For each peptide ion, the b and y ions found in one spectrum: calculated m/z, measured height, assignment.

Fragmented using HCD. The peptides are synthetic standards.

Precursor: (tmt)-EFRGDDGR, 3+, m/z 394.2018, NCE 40
175.119 = 43 (y1), 232.140 = 100 (y2), 331.695 = 7 (b3++), 347.167 = 34 (y3), 359.213 = 45 (b1), 411.696 = 27 (y7++)
417.719 = 31 (b5++), 462.194 = 6 (y4), 475.232 = 32 (b6++), 503.743 = 5 (b7++), 506.281 = 13 (b2), 519.216 = 26 (y5)

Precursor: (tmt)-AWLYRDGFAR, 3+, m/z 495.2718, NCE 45
175.119 = 92 (y1), 246.156 = 12 (y2), 283.140 = 2 (y5++), 301.207 = 100 (b1), 361.191 = 2 (y6++), 393.224 = 5 (y3)
442.722 = 3 (y7++), 450.246 = 84 (y4), 487.287 = 92 (b2), 499.264 = 3 (y8++), 517.785 = 15 (b6++), 546.295 = 10 (b7++)
565.273 = 27 (y5), 592.304 = 4 (y9++), 600.371 = 40 (b3), 619.830 = 2 (b8++), 763.434 = 7 (b4), 1091.583 = 2 (b7)

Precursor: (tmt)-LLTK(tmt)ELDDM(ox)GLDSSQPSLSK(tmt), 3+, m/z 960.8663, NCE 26
463.308 = 14 (y2), 636.402 = 43 (b7++), 693.916 = 57 (b8++), 760.477 = 100 (y5), 910.000 = 43 (b12++), 1061.061 = 43 (b15++)
1062.599 = 29 (y8)

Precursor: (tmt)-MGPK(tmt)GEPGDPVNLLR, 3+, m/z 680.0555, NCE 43
175.119 = 49 (y1), 288.203 = 6 (y2), 361.211 = 16 (b1), 401.287 = 4 (y3), 418.232 = 12 (b2), 436.775 = 6 (b4++)
465.286 = 5 (b5++), 515.330 = 4 (y4), 529.807 = 26 (b6++), 578.333 = 2 (b7++), 606.844 = 5 (b8++), 614.398 = 2 (y5)
664.358 = 48 (b9++), 711.451 = 100 (y6), 712.884 = 3 (b10++), 762.418 = 2 (b11++), 810.967 = 1 (y13++), 819.440 = 3 (b12++)
826.478 = 1 (y7), 839.478 = 2 (y14++), 883.500 = 1 (y8), 980.552 = 7 (y9), 1058.607 = 2 (b6), 1166.616 = 2 (y11)

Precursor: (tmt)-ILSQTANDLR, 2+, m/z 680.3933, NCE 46
175.119 = 59 (y1), 288.203 = 100 (y2), 343.254 = 38 (b1), 403.230 = 2 (y3), 456.338 = 21 (b2), 543.370 = 15 (b3)
588.310 = 2 (y5), 671.429 = 10 (b4), 689.358 = 2 (y6), 772.477 = 4 (b5), 843.514 = 1 (b6), 904.448 = 2 (y8)
1017.532 = 2 (y9)

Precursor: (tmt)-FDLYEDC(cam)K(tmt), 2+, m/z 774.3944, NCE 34
376.276 = 17 (y1), 377.239 = 24 (b1), 492.266 = 100 (b2), 536.306 = 90 (y2), 605.350 = 28 (b3), 651.333 = 24 (y3)
768.413 = 22 (b4), 780.376 = 23 (y4), 897.456 = 15 (b5), 943.439 = 19 (y5), 1012.482 = 41 (b6), 1056.523 = 25 (y6)
1171.550 = 12 (y7)